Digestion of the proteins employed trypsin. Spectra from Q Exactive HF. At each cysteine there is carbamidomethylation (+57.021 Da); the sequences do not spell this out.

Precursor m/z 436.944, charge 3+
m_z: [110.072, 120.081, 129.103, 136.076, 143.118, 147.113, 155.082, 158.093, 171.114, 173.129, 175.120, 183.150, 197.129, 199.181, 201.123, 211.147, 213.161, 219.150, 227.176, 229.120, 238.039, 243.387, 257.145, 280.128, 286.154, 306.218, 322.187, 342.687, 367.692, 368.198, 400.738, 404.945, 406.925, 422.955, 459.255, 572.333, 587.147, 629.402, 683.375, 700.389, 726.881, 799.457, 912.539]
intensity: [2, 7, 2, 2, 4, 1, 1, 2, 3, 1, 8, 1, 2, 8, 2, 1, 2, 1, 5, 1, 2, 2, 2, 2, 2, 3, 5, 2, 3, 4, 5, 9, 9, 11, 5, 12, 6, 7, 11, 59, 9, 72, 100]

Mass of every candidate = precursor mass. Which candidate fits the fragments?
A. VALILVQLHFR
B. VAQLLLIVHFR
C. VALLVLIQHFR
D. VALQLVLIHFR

A. b and y ions matched: 8 for A, 4 for B, 6 for C and 5 for D.

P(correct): 99%
Assignments:
y7: 912.539
y6: 799.457
y5: 700.389
y4: 572.333
y5-NH3: 683.375
internal LI-CO: 199.181
y1: 175.120
imm. F: 120.081
y3: 459.255
internal LI: 227.176
y2: 322.187
a2: 143.118
b2: 171.114
y1-NH3: 158.093
internal LV: 213.161
imm. H: 110.072